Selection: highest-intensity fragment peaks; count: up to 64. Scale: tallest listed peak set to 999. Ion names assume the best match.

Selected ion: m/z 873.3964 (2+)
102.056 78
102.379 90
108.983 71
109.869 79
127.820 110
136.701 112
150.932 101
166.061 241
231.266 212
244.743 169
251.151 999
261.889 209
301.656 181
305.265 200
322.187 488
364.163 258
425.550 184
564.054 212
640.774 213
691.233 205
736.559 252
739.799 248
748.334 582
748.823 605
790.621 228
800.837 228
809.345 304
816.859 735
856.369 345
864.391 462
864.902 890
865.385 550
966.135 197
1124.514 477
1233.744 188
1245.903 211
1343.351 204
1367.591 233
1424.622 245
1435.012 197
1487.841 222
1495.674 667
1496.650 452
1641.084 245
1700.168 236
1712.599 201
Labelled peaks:
y3 364.163
y9 1124.514
y11 1367.591
y12 1424.622
y13 1495.674
y13++ 748.334
y14++ 816.859
b2 251.151
b3 322.187
parent-H2O++ 864.391
parent-NH3++ 864.902
Imm-E 102.056
First choice: IHAGENPNKYEEC[Carbamidomethyl]GK
Assignment confidence: 0.90
Chemical formula: C73H112N22O26S
Explained intensity: 44%
Backbone bonds with an ion: 6 of 14
Neutral mass: 1744.778 Da
Residues whose order the peaks leave open: E5-N6, P7-E12, C13-K15

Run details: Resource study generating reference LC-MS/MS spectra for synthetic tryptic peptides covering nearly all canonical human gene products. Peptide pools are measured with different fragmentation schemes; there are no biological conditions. Sample details: run type: standard. Fragmentation used: HCD. Origin: chemical peptide synthesis.